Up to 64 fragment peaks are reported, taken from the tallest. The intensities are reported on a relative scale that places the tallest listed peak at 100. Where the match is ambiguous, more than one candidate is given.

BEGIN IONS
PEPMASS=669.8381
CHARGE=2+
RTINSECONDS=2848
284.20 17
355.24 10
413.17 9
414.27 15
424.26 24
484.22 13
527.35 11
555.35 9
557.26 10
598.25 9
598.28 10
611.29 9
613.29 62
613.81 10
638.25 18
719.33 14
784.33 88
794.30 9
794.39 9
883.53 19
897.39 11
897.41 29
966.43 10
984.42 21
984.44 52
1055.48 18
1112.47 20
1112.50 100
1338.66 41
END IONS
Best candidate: ILGASIDANAHEQ, probability 0.99
Mass error: +3.1 ppm
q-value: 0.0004
Residues whose order the peaks leave open: D7-A8, H11-Q13
Peak labels:
284.20: b3+
355.24: b4+
413.17: y3+
424.26: b5-H2O+
484.22: y4+
555.35: b6+
598.25: y5+
613.29: y12++
784.33: y7+
897.41: y8+
966.43: y9-H2O+
984.44: y9+
1055.48: y10+
1112.50: y11+
1338.66: precursor+

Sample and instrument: Digestion: trypsin. Tandem mass spectra were obtained on timsTOF HT.